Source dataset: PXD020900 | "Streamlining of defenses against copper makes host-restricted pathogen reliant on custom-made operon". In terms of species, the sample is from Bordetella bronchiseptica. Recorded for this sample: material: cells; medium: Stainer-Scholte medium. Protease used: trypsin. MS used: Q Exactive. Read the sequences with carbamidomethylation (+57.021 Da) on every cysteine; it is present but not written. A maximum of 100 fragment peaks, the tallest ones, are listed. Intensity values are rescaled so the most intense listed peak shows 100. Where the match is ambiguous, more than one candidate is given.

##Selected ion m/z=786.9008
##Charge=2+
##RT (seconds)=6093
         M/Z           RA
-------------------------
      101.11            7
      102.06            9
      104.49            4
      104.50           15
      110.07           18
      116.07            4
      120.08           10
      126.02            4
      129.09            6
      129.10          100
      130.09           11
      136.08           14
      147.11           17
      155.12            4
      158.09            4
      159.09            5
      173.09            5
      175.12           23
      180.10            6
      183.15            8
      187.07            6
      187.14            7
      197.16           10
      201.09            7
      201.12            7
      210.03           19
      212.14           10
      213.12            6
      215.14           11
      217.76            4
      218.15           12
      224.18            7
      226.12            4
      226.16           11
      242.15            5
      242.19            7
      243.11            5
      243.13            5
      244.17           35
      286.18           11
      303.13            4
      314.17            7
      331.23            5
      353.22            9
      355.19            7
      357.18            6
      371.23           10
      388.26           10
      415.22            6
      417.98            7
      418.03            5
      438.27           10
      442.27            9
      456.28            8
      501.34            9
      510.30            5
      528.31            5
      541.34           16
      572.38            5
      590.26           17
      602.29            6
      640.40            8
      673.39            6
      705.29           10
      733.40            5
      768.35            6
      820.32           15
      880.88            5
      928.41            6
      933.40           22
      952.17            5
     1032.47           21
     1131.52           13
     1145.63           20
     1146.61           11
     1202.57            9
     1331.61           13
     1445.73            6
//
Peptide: KLEAVVIDDGCEPK
P(correct): 99%
PTMs: only the fixed ones
Elemental formula: C67H113N17O24S
Precursor error: +0.3 ppm
Intensity explained: 48%
Cleavages seen: 10 of 13
Protein match: Leucine-, isoleucine-, valine-, threonine-, and alanine-binding protein (braC, A0ABR4RJI8)
Taxon: Bordetella bronchiseptica
Neutral mass: 1571.787 Da
Residues the ladder does not order: K1-L2, G10-E12
What each peak is:
- y1-18, 129.10
- y2, 244.17
- y8, 933.40
- y9, 1032.47
- y5, 590.26
- y1, 147.11
- b5, 541.34
- y7, 820.32
- y12, 1331.61
- y10, 1131.52
- y1-17, 130.09
- y2-18, 226.16
- b3, 371.23
- y6, 705.29
- imm E, 102.06
- b3-18, 353.22
- b4, 442.27
- y11, 1202.57
- b6, 640.40
- b2, 242.19
- b2-18, 224.18
- a1, 101.11
- internal LEA, 314.17
- y3-18, 355.19